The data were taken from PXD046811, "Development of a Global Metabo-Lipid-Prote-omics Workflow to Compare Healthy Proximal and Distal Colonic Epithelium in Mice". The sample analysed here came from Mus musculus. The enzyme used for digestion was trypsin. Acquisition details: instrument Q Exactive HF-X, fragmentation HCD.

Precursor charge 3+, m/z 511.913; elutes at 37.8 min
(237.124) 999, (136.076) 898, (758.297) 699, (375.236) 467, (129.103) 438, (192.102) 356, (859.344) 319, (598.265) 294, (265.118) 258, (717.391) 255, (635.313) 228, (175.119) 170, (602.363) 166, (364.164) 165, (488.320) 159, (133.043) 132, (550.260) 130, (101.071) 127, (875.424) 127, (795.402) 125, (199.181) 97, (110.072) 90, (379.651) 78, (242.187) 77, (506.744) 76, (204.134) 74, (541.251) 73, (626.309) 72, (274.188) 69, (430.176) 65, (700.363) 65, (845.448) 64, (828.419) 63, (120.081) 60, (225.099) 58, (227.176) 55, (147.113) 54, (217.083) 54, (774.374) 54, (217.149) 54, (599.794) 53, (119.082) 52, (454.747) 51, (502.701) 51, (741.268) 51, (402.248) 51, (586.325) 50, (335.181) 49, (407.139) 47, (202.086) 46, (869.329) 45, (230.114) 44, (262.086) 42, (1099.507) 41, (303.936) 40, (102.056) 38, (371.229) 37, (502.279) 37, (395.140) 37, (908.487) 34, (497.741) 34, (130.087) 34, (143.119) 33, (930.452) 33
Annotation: 175.119: y1+, 402.248: y3+, 774.374: y6+, 875.424: y7+, 506.744: y8++, 1099.507: y9+, 550.260: y9++, 599.794: y10++, 635.313: y11++, 265.118: b2+, 497.741: y8-H2O++, 541.251: y9-H2O++, 626.309: y11-H2O++, 237.124: a2+, 101.071: imm(Q), 102.056: imm(E), 110.072: imm(H), 136.076: imm(Y)
Shortlist:
1) TYAVSHTQEDLNR | near certain, 99%
Mods: none
Chemical formula: C64H100N20O24
Calculated monoisotopic mass: 1532.7219 Da
Intensity explained: 40%
Backbone bonds with an ion: 8 of 12
Source protein: UDP-glucuronosyltransferase 1A7 (Ugt1a7, Q6ZQM8)
Location: 76-88
Likely co-fragmented peptide: LKESQTQDNITVR/3 at m/z 511.27, with 242.187: b2+, 274.188: y2+, 371.229: b3+, 375.236: y3+, 488.320: y4+, 602.363: y5+, 717.391: y6+, 845.448: y7+, 930.452: b8+